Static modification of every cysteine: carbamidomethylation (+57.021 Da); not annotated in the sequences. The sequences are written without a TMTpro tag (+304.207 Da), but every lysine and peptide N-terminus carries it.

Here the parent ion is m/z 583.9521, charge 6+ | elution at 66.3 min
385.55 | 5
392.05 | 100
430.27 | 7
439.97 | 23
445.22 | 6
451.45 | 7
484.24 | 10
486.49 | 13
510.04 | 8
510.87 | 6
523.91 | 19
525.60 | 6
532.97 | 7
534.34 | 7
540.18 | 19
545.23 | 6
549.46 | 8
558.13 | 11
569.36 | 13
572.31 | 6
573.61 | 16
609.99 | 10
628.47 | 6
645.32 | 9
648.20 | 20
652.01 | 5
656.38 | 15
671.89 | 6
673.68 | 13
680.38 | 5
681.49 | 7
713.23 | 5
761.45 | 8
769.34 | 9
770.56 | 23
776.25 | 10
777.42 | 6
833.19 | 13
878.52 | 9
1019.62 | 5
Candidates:
1. NDQDTWDYTNPNLSGQGDPGSNPNKR, probability 90%
Modifications: only the fixed ones; Formula: C135[13C]14H226N40[15N]4O53; Monoisotopic mass: 3497.6693 Da; Precursor mass error: -0.1 ppm; Share of listed intensity explained: 17%; Bond coverage: 6 of 25; Source protein: Heterogeneous nuclear ribonucleoprotein L (Hnrnpl, Q8R081); Position in protein: 275-300; Protein's organism: Mus musculus; Measured neutral mass: 3497.669 Da; Order not fixed by the main ion series: N1-D2, Q3-T5, W6-N10, P11-L13, S14-Q16, G17-G20, S21-R26
Peaks accounted for: 1019.62 is y6 | 673.68 is y10²⁺ | 540.18 is y13³⁺ | 648.20 is y16³⁺ | 534.34 is b2 | 878.52 is b5 | 645.32 is b3-NH3 or y9²⁺

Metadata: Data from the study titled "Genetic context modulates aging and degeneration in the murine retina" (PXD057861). The specimen is from Mus musculus. Sample conditions: material: retina; mixed conditions: nine mouse strains at 4, 12 and 18 months, both sexes, plus pooled carrier channel. The proteins had been digested by trypsin. The measurements used Orbitrap Eclipse as the mass spectrometer and CID for fragmentation. Fragment tolerance: 0.5 m/z.